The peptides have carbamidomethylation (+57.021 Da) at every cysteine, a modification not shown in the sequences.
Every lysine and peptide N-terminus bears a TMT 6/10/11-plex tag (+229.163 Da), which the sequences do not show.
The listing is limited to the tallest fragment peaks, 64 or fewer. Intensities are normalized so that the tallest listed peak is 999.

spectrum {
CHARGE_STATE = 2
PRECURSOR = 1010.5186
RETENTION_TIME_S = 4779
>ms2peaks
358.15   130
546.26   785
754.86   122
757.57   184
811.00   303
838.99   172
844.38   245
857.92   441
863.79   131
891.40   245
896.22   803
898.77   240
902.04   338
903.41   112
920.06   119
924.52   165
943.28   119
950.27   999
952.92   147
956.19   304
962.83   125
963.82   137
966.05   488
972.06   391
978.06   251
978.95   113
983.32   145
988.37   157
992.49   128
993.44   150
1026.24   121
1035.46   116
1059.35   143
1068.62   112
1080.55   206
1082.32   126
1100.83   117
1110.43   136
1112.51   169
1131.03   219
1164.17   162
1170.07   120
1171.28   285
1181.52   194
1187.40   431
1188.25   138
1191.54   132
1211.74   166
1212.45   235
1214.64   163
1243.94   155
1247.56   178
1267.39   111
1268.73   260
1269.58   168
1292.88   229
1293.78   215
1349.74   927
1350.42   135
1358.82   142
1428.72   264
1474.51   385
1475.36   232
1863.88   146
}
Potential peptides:
1. QTCGYTSGQFDLGK - fairly confident
PTMs: only the fixed ones; Theoretical neutral mass: 2019.0137 Da; Error: +4.4 ppm; Matched intensity: 15%; Bond coverage: 6 of 13; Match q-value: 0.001; Protein: LHFPL tetraspan subfamily member 6 protein (LHFPL6, Q9Y693); Organism: Homo sapiens; Observed mass: 2019.023 Da
Peak identities:
* 358.15 = b1+
* 546.26 = y3+
* 993.44 = y7+
* 1080.55 = y8+
* 1181.52 = y9+
* 1212.45 = b9+
* 1474.51 = b11+
* 1475.36 = b11+ M+1

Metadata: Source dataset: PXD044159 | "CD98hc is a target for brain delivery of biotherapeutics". The specimen is from Homo sapiens. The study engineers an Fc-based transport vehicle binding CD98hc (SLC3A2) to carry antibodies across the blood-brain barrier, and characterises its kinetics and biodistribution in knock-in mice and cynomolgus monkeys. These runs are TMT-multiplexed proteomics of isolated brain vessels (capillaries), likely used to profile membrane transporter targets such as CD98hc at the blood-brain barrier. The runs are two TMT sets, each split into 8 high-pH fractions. Digestion: trypsin. Peptides were fragmented with CID and the spectra were recorded on Orbitrap Fusion. Fragment tolerance: 0.5 m/z.